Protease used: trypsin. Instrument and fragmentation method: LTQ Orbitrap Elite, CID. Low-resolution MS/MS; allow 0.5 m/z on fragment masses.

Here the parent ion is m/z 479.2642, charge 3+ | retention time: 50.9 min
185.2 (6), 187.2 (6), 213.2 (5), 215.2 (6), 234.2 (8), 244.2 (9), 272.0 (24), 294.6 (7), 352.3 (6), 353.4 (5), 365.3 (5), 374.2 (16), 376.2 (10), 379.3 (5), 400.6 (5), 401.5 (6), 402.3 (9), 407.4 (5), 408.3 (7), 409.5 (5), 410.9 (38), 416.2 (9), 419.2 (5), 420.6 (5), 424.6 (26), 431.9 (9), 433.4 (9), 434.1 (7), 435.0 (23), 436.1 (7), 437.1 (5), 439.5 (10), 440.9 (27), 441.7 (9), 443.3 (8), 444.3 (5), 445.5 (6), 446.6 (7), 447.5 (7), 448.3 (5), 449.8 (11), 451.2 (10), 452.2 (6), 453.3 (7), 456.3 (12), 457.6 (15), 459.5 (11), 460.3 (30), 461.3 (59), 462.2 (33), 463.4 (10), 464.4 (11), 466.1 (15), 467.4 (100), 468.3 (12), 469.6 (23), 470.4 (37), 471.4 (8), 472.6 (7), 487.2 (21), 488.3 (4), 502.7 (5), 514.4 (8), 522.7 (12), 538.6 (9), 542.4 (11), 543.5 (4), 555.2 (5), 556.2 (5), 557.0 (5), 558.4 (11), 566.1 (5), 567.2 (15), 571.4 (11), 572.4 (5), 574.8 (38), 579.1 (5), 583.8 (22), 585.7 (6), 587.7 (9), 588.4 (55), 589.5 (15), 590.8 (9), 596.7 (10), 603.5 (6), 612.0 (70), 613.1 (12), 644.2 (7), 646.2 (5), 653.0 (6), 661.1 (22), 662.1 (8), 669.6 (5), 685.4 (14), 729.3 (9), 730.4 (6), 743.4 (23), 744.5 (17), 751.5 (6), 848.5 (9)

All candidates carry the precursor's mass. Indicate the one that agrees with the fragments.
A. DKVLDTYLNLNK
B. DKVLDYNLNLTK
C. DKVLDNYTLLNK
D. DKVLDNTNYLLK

Candidate C, DKVLDNYTLLNK.

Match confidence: 0.99
Peak assignments:
  374.2 y3
  376.2 y6^2
  433.4 y7^2
  456.3 b4
  487.2 y4
  488.3 y4 13C
  571.4 b5 or y5-NH3
  588.4 y5
  589.5 y5 13C
  661.1 y11^2
  685.4 b6
  751.5 y6
  848.5 b7